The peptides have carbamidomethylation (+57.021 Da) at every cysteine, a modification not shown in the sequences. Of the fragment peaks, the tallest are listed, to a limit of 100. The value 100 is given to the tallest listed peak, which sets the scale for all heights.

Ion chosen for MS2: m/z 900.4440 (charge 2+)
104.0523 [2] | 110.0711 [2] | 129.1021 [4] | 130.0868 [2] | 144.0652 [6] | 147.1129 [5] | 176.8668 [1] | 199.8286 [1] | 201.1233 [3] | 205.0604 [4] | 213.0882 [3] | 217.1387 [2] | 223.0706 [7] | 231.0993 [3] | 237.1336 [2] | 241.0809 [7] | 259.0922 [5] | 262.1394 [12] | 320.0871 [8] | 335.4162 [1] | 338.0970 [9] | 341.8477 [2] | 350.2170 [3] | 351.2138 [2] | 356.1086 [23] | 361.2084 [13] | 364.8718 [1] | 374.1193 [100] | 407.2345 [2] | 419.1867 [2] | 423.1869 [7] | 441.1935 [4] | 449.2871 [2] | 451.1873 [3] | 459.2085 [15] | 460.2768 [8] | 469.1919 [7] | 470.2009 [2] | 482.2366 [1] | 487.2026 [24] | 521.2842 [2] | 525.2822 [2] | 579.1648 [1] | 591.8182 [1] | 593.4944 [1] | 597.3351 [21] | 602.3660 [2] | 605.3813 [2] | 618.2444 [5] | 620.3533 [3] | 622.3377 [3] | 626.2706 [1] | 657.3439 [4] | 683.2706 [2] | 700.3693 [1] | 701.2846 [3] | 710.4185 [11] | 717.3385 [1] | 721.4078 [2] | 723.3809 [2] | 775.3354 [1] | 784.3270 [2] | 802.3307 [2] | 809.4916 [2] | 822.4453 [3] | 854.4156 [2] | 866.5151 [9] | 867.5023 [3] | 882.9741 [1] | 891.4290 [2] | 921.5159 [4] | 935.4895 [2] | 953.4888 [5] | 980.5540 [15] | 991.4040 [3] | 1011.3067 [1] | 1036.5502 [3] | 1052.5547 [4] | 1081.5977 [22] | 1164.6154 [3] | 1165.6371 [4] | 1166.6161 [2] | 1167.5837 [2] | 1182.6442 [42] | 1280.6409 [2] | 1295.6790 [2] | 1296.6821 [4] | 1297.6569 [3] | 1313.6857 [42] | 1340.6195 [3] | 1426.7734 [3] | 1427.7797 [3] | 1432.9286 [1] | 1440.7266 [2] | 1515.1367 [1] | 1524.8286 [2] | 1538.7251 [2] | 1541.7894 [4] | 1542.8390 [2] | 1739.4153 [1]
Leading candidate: [+42.0106]-ESDIMTTNGVIHVVDK
Match probability: 0.99
Molecular formula: C76H126N20O28S; Monoisotopic mass: 1798.8771 Da; Precursor error: -2.0 ppm; Share of listed intensity explained: 73%; Protein's organism: Homo sapiens; Neutral mass: 1798.873 Da; Residues the ladder does not order: E1-S2
Peak assignments: 374.12 b_3+, 1182.64 y_11+, 1313.69 y_12+, 487.20 b_4+, 356.11 b_3-H2O+, 1081.60 y_10+, 597.34 y_5+, 980.55 y_9+, 459.21 a_4+, 361.21 y_3+, 262.14 y_2+, 710.42 y_6+, 866.52 y_8+, 460.28 y_4+, 241.08 b_2-H2O+, 469.19 b_4-H2O+, 144.07 a_1+, 259.09 b_2+, 147.11 y_1+, 618.24 b_5+, 657.34 y_12++, 1541.79 y_14+, 129.10 y_1-H2O+, 991.40 b_9+, 701.28 b_6-H2O+, 231.10 a_2+, 1427.78 y_13+ isotope, 350.22 int. VIH, 1340.62 b_12+, 1426.77 y_13+, 130.09 y_1-NH3+, 237.13 int. HV, 809.49 y_7+, 1295.68 y_12-H2O+, 449.29 int. VIHV, 110.07 immonium H, 802.33 b_7-H2O+, 104.05 immonium M

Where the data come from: The sample under study is from Homo sapiens. The digestion used trypsin. Fragmented using HCD.